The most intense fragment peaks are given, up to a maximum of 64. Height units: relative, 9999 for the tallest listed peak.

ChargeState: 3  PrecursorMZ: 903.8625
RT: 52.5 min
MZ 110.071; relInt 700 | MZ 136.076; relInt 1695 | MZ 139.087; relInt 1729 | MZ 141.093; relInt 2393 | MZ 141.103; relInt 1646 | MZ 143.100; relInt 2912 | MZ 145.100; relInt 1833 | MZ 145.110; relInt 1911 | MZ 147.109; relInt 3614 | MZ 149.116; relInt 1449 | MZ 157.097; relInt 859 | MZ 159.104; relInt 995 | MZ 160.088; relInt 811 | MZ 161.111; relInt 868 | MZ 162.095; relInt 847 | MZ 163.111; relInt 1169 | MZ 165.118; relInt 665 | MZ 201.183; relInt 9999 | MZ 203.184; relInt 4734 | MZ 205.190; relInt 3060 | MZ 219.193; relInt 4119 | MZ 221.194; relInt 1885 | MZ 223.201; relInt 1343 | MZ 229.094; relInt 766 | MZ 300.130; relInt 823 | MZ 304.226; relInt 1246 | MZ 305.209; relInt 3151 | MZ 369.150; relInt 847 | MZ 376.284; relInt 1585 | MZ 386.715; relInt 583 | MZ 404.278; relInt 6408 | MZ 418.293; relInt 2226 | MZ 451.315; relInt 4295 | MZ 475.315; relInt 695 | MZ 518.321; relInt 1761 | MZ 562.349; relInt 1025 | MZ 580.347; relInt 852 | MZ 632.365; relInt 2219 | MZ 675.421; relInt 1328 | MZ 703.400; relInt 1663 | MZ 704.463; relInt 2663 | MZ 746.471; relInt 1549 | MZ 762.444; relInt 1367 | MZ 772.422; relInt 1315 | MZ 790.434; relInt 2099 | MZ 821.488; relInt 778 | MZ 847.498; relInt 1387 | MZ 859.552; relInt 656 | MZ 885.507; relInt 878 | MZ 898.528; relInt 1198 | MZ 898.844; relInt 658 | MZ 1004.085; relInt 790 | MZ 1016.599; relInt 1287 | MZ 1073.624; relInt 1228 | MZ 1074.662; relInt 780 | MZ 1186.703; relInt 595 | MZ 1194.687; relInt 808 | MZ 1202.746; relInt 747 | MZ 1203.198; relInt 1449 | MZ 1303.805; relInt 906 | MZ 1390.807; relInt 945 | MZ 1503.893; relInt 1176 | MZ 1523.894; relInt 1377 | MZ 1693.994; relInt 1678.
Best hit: [iTRAQ8plex]-VNNASLIGLGYTQTLRPGVK[iTRAQ8plex]
Confidence: 0.99
Other contenders: n/a
Modifications: an iTRAQ 8-plex tag on the N-terminus and an iTRAQ 8-plex tag on K20
Elemental formula: C107[13C]14H205N33[15N]2O34
Error: -5.2 ppm
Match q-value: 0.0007
Taxon: Homo sapiens
Measured neutral mass: 2708.566 Da
Order taken from the database: G10-Y11, Q13-R16, P17-V19
Peaks accounted for:
MZ 110.071; relInt 700; ann unassigned | MZ 136.076; relInt 1695; ann imm. Y | MZ 139.087; relInt 1729; ann unassigned | MZ 141.093; relInt 2393; ann unassigned | MZ 141.103; relInt 1646; ann unassigned | MZ 143.100; relInt 2912; ann unassigned | MZ 145.100; relInt 1833; ann unassigned | MZ 145.110; relInt 1911; ann unassigned | MZ 147.109; relInt 3614; ann unassigned | MZ 149.116; relInt 1449; ann unassigned | MZ 157.097; relInt 859; ann unassigned | MZ 159.104; relInt 995; ann unassigned | MZ 160.088; relInt 811; ann unassigned | MZ 161.111; relInt 868; ann unassigned | MZ 162.095; relInt 847; ann unassigned | MZ 163.111; relInt 1169; ann unassigned | MZ 165.118; relInt 665; ann unassigned | MZ 201.183; relInt 9999; ann unassigned | MZ 203.184; relInt 4734; ann unassigned | MZ 205.190; relInt 3060; ann unassigned | MZ 219.193; relInt 4119; ann unassigned | MZ 221.194; relInt 1885; ann unassigned | MZ 223.201; relInt 1343; ann unassigned | MZ 229.094; relInt 766; ann unassigned | MZ 300.130; relInt 823; ann int(NNA) | MZ 304.226; relInt 1246; ann unassigned | MZ 305.209; relInt 3151; ann cleaved tag | MZ 369.150; relInt 847; ann unassigned | MZ 376.284; relInt 1585; ann a1 | MZ 386.715; relInt 583; ann unassigned | MZ 404.278; relInt 6408; ann b1 | MZ 418.293; relInt 2226; ann unassigned | MZ 451.315; relInt 4295; ann y1 | MZ 475.315; relInt 695; ann unassigned | MZ 518.321; relInt 1761; ann b2 | MZ 562.349; relInt 1025; ann unassigned | MZ 580.347; relInt 852; ann unassigned | MZ 632.365; relInt 2219; ann b3 | MZ 675.421; relInt 1328; ann unassigned | MZ 703.400; relInt 1663; ann b4 | MZ 704.463; relInt 2663; ann y4 | MZ 746.471; relInt 1549; ann unassigned | MZ 762.444; relInt 1367; ann y11++ | MZ 772.422; relInt 1315; ann b5-H2O | MZ 790.434; relInt 2099; ann b5 | MZ 821.488; relInt 778; ann unassigned | MZ 847.498; relInt 1387; ann y13++ | MZ 859.552; relInt 656; ann unassigned | MZ 885.507; relInt 878; ann b6-H2O | MZ 898.528; relInt 1198; ann unassigned | MZ 898.844; relInt 658; ann unassigned | MZ 1004.085; relInt 790; ann y16++ | MZ 1016.599; relInt 1287; ann b7 | MZ 1073.624; relInt 1228; ann b8 | MZ 1074.662; relInt 780; ann unassigned | MZ 1186.703; relInt 595; ann b9 | MZ 1194.687; relInt 808; ann unassigned | MZ 1202.746; relInt 747; ann y8 | MZ 1203.198; relInt 1449; ann unassigned | MZ 1303.805; relInt 906; ann y9 | MZ 1390.807; relInt 945; ann unassigned | MZ 1503.893; relInt 1176; ann unassigned | MZ 1523.894; relInt 1377; ann y11 | MZ 1693.994; relInt 1678; ann y13.

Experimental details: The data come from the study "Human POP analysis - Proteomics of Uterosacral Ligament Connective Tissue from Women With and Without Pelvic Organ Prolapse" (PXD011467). This sample is of Homo sapiens origin. Sample details: material: uterosacral ligament connective tissue. Proteins were cut into peptides with trypsin. The mass spectrometer used for acquisition was Q Exactive.